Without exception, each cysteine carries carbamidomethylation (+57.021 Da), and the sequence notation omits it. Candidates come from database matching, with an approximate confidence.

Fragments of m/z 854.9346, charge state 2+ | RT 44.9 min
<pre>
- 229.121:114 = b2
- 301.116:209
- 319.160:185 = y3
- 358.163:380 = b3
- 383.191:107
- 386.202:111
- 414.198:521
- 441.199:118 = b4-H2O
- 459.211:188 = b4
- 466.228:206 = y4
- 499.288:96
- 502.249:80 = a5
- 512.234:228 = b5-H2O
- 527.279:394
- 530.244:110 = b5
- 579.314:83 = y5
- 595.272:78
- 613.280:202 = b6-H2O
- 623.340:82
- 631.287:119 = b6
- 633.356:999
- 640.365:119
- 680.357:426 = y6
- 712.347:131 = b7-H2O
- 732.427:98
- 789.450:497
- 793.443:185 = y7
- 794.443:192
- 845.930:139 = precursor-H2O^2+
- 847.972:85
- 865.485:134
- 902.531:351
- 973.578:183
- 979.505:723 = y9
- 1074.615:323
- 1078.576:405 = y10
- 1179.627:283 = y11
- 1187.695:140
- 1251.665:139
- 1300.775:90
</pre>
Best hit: DLETATVDAITLFGDK
Match probability: 0.99
Mods: none
Formula: C75H121N17O28
Monoisotopic mass: 1707.8567 Da
Mass error: -1.2 ppm
Explained intensity: 47%
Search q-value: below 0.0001
Neutral mass: 1707.855 Da
Order not fixed by the main ion series: D1-L2, D8-A9, G14-K16

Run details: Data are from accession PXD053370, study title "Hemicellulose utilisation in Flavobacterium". Sampled organism(s): Flavobacterium sp. F52. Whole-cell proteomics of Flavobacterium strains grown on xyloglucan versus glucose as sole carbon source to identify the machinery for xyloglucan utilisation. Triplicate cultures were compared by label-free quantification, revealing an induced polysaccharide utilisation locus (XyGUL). Conditions of this sample: strain: DSM2064 (UW101); material: whole cells; medium: minimal A medium with xyloglucan. Cleaved with trypsin. The experiment used Orbitrap Fusion as its mass spectrometer.